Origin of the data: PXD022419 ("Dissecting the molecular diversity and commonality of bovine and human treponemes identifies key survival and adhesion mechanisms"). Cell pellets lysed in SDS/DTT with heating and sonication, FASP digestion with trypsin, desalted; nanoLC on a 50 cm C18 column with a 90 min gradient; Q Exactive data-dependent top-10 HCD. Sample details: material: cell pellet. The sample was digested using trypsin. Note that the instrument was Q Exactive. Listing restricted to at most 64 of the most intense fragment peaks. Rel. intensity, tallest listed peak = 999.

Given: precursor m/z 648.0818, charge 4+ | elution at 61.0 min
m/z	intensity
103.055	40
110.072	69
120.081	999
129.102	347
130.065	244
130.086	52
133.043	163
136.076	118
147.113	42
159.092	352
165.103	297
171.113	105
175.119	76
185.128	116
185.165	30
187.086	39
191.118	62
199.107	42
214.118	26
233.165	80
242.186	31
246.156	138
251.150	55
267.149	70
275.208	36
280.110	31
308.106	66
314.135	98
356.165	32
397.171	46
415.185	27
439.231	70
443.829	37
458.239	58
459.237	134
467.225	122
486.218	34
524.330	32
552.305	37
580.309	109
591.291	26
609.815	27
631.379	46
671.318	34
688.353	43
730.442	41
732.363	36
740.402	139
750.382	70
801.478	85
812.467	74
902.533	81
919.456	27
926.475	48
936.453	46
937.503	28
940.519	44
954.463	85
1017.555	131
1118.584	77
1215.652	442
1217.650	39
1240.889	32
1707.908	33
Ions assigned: 120.081 imm. F | 1215.652 y11 | 159.092 imm. W | 129.102 y1-H2O | 133.043 imm. C(cam) | 459.237 y12^3+ | 1017.555 y9 | 467.225 b4 | 580.309 b5 | 171.113 int AV | 314.135 int PTD | 801.478 y7 | 954.463 b8 | 902.533 y8 | 1118.584 y10 | 750.382 b7-H2O | 439.231 a4 | 110.072 imm. H | 308.106 int FC[Carbamidomethyl] | 251.150 int HL | 130.086 y1-NH3 | 926.475 a8 | 936.453 b8-H2O | 631.379 y5 | 688.353 y12^2+ | 199.107 int PT | 147.113 y1 | 730.442 y6 | 275.208 y2 | 486.218 int PTDTA | 280.110 int FC[Carbamidomethyl]-CO | 242.186 int LK | 415.185 int PTDT
Proposed sequence: LTDHLSTWLFC[Carbamidomethyl]PTDTAVENLKK 0.99
Molecular formula: C116H181N29O36S | Calculated mass: 2588.2945 Da | Precursor mass error: +1.4 ppm | Explained intensity: 66% | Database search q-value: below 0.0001 | Neutral mass: 2588.298 Da | Residues the ladder does not order: L1-H4, S6-W8, L9-F10, E18-L20